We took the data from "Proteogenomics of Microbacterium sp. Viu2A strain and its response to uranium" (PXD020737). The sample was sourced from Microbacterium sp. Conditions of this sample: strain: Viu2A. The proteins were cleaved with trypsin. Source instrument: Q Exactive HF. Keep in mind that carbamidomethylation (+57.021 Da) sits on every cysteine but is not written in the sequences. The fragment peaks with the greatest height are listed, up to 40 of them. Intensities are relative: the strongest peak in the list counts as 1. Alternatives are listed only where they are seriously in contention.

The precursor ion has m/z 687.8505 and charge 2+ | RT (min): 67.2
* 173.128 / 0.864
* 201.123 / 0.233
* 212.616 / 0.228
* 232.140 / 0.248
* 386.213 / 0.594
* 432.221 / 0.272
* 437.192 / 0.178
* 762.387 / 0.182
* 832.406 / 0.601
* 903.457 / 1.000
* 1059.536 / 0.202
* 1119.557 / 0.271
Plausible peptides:
  SLDGVATAIDAEGR | 90%
Chemical formula: C56H95N17O23
Calculated mass: 1373.6787 Da
Mass error: +5.7 ppm
Matched intensity: 70%
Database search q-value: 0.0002
Precursor neutral mass: 1373.686 Da
Order not shown by the fragments: S1-L2, G4-V5, T7-D10, A11-E12, G13-R14
Marked peaks:
mz,ion
173.128,a2
201.123,b2
232.140,y2
432.221,y4
832.406,y8
903.457,y9
1059.536,y11